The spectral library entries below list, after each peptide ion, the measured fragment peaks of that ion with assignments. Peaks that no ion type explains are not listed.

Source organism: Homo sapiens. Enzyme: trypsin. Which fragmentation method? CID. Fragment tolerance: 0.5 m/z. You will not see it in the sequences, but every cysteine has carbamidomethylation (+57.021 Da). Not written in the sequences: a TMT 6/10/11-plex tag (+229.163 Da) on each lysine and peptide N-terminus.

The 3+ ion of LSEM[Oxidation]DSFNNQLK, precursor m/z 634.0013
376.3 96 y1+
377.3 20 y1+ isotope
454.8 5 b6++
489.4 70 y2+
490.3 14 y2+ isotope
497.1 7 y6++
519.6 15 b7-H2O++
585.5 9 b8++
628.1 10 parent-H2O+++
642.3 12 b9++
706.7 85 b10++
731.7 11 y4+
763.0 100 b11++
890.5 4 b6-H2O+
1055.5 7 b7+
1169.5 5 b8+
Chance of being right: 99%